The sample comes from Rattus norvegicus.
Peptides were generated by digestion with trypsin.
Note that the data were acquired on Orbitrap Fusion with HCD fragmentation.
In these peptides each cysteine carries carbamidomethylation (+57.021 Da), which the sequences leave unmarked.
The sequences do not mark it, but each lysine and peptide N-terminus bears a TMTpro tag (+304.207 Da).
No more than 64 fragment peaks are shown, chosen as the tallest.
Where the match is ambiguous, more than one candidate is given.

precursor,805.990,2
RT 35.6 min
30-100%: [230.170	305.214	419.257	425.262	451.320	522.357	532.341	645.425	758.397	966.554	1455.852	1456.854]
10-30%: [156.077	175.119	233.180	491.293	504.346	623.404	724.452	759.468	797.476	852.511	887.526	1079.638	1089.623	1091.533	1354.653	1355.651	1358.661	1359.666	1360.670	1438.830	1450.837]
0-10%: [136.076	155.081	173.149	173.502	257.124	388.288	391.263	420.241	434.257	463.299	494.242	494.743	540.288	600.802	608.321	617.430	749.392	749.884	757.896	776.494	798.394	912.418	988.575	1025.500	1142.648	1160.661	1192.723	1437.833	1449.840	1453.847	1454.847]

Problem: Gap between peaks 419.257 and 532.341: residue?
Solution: The interval measures 113.084 and matches leucine or isoleucine (L/I), residue mass 113.084.

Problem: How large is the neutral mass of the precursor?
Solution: 1609.965 Da, the result of (m/z minus 1.00728) times 2.

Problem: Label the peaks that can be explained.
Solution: 451.320 is y1; 522.357 is y2; 623.404 is y3; 724.452 is y4; 852.511 is y5; 966.554 is y6; 1079.638 is y7; 1192.723 is y8; 419.257 is b1; 532.341 is b2; 645.425 is b3; 759.468 is b4; 887.526 is b5; 988.575 is b6; 1089.623 is b7; 1160.661 is b8; 1142.648 is b8-H2O; 391.263 is a1; 504.346 is a2; 617.430 is a3; 797.476 is precursor-NH3(2+); 305.214 is intact tag

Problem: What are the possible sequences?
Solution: NLINQTTAK - 99%